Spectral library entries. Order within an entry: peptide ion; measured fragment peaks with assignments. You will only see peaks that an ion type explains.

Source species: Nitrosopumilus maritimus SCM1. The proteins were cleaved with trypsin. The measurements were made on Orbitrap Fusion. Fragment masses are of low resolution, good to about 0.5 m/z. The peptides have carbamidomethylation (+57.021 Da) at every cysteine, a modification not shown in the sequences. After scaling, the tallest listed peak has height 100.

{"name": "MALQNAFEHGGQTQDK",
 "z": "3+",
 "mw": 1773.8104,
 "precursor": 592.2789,
 "m_z": [147.16,175.12,185.17,203.13,316.21,390.27,435.76,491.33,573.81,609.34,666.34,730.37,733.41,734.39,776.49,786.92,822.45,870.45,871.43,999.49,1000.49,1146.60,1147.54,1217.64],
 "intensity": [21,81,14,91,22,19,22,16,21,29,69,47,100,33,28,75,54,48,15,24,16,27,16,14],
 "label": ["y1","a2","b2-18","b2","b3","y3","y8^2","y4","y10^2","y11^2","y12^2","y13^2","y7","y7 isotope","b7","y14^2","y15^2","y8","y8 isotope","y9","y9 isotope","y10","y10 isotope","y11"]}
Est. probability: 99%

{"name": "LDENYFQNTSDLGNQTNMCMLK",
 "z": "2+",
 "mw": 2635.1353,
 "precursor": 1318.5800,
 "m_z": [147.07,472.27,551.27,618.25,635.27,682.36,765.45,782.35,796.44,893.44,897.41,898.50,1008.60,1025.56,1026.56,1139.58,1196.57,1197.59,1424.73,1511.75,1512.88,1708.72,1726.75,1854.83],
 "intensity": [21,25,45,32,45,29,19,21,33,36,61,27,19,28,19,24,100,39,47,26,21,20,23,19],
 "label": ["y1","b4","y4","b5-17","b5","y5","b6-17","b6","y6","b7-17","y7","y7 isotope","y8-17","y8","y8 isotope","y9","y10","y10 isotope","y12","y13","y13 isotope","y15-18","y15","y16"]}
Est. probability: 99%

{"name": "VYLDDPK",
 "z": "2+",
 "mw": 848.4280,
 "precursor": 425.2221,
 "m_z": [129.16,136.14,147.15,226.22,235.24,244.19,263.14,359.20,474.22,475.28,587.37,750.41,751.43],
 "intensity": [25,59,22,12,42,100,13,5,6,2,26,17,7],
 "label": ["y1-18","immonium Y","y1","y2-18","a2","y2","b2","y3","y4","y4 isotope","y5","y6","y6 isotope"]}
Est. probability: 99%

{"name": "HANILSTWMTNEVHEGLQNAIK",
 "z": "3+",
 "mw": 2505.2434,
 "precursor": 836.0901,
 "m_z": [147.07,209.05,260.13,709.40,737.40,740.47,743.43,792.48,872.53,923.52,924.54,1009.61,1036.49,1108.60],
 "intensity": [46,67,28,30,34,29,29,100,28,82,58,56,34,30],
 "label": ["y1","b2","y2","a7","b7","b13-18^2","y7","y14^2","y8","b8","b8 isotope","y9","b9-18 or y18^2","y10"]}
Est. probability: 99%